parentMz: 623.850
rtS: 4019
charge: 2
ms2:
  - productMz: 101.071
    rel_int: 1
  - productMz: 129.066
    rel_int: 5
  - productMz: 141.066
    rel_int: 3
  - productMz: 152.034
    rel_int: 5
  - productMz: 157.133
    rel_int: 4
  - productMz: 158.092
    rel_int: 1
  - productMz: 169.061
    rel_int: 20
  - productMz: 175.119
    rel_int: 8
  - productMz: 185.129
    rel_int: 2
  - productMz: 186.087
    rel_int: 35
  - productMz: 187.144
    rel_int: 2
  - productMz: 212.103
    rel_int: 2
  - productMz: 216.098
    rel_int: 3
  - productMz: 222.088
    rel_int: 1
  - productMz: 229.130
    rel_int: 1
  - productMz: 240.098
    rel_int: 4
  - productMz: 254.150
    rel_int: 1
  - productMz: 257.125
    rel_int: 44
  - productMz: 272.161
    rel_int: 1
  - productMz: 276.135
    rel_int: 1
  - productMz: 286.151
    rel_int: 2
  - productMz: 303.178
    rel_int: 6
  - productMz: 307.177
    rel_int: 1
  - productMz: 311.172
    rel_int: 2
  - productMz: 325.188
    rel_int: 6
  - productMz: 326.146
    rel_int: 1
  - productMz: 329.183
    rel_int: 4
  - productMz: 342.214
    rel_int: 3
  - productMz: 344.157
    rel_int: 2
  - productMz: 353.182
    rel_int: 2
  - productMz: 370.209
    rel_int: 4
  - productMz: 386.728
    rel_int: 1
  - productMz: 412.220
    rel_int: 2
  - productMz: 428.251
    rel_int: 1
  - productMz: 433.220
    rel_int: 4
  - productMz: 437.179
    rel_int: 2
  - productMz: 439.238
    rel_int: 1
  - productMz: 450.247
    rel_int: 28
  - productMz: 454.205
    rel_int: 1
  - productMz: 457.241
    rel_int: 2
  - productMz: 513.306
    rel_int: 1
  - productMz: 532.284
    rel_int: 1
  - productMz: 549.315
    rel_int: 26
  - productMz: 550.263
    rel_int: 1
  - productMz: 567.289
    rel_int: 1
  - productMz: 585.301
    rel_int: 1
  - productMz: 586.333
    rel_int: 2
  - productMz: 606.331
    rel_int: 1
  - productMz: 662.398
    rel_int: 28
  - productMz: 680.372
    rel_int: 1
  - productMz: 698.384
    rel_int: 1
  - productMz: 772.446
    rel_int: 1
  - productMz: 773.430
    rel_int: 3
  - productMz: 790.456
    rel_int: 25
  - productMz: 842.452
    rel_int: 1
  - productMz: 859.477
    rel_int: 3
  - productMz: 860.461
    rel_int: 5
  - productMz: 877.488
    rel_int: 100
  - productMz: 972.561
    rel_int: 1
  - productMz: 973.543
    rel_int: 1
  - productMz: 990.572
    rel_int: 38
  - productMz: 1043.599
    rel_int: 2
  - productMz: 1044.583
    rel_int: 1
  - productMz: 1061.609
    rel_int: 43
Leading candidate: GQALSQLVFQR - 99%
Mods: none
Formula: C55H91N17O16
Monoisotopic mass: 1245.6830 Da
Backbone bonds with an ion: 9 of 10
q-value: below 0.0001
Protein: Inactive ATP-dependent zinc metalloprotease FTSHI 1 (KIW84_070709, A0A9D4VH19)
Organism: Pisum sativum
Precursor neutral mass: 1245.685 Da
Ions assigned: 101.071 [imm. Q]; 157.133 [internal AL-CO]; 158.092 [a2]; 169.061 [b2-NH3]; 175.119 [y1]; 185.129 [internal AL]; 186.087 [b2]; 216.098 [internal SQ]; 229.130 [a3]; 240.098 [b3-NH3]; 254.150 [internal ALS-H2O]; 257.125 [b3]; 272.161 [internal ALS]; 276.135 [internal FQ]; 286.151 [y2-NH3]; 303.178 [y2]; 311.172 [internal LSQ-H2O]; 329.183 [internal LSQ]; 342.214 [a4]; 353.182 [b4-NH3]; 370.209 [b4]; 428.251 [internal SQLV]; 433.220 [y3-NH3]; 450.247 [y3]; 457.241 [b5]; 532.284 [y4-NH3]; 549.315 [y4]; 567.289 [b6-H2O]; 585.301 [b6]; 586.333 [y10-H2O^2]; 662.398 [y5]; 680.372 [b7-H2O]; 698.384 [b7]; 773.430 [y6-NH3]; 790.456 [y6]; 859.477 [y7-H2O]; 860.461 [y7-NH3]; 877.488 [y7]; 972.561 [y8-H2O]; 973.543 [y8-NH3]; 990.572 [y8]; 1043.599 [y9-H2O]; 1044.583 [y9-NH3]; 1061.609 [y9]

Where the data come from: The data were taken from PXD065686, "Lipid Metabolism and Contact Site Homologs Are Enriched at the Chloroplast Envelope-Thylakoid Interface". This one is from Lathyrus oleraceus. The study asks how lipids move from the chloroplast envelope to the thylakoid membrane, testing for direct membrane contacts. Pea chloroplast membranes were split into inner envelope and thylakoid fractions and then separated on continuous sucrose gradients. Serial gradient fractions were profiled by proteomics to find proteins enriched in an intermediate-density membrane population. Experimental condition: material: chloroplast membrane fraction; extract: sucrose gradient membrane fraction, in-gel tryptic digest. Proteolytic enzyme: trypsin. Measurements were performed with Orbitrap Eclipse as the instrument.